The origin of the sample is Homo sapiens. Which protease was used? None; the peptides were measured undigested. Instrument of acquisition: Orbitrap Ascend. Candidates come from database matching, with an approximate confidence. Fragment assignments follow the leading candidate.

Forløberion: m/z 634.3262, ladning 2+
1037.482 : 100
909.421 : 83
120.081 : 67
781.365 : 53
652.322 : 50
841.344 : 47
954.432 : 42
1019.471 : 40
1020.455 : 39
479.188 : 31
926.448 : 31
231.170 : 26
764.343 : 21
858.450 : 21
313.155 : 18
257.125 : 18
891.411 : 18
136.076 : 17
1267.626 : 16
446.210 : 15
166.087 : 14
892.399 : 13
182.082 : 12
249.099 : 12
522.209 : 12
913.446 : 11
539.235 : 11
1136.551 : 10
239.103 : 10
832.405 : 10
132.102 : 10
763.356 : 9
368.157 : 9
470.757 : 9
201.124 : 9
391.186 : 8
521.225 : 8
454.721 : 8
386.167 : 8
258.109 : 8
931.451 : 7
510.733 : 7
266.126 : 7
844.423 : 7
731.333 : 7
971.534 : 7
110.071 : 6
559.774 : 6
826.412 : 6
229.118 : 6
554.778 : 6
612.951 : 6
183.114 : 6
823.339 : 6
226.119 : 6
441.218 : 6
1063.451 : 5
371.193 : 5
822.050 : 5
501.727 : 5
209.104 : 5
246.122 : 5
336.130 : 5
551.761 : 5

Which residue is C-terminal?
Leucine or isoleucine, written L/I.

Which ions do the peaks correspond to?
- y1 +L, 132.10
- y2 +V, 231.17
- b2 +QH, 266.13
- b4 +SW, 539.24
- b5 +I, 652.32
- b6 +E, 781.37
- b6^2, 391.19
- b7 +Q, 909.42
- b8 +Q, 1037.48
- b9 +V, 1136.55
- b2-17, 249.10
- b3-17, 336.13
- b4-18, 521.23
- b4-17, 522.21
- b6-18, 763.36
- b6-17, 764.34
- b7-18, 891.41
- b7-17, 892.40
- b7-18^2, 446.21
- b8-18, 1019.47
- b8-17, 1020.46
- b8-17^2, 510.73
- b9-18^2, 559.77
- internal QQ, 257.13
- internal EQ, 258.11
- internal EQQ-18, 368.16
- internal IEQ, 371.19
- internal EQQ, 386.17
- imm H, 110.07

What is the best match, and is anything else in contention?
QHSWIEQQVL [99%]

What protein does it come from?
Unconventional myosin-VIIa (MYO7A, Q13402), residues 181 to 190 (other genes whose proteins hold it: 1).

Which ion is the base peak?
The m/z 1037.482 peak is b8, meaning the first 8 residues (QHSWIEQQ), charge 1+.

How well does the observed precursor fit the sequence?
The calculated value is m/z 634.3251, and the resulting error is +1.7 ppm.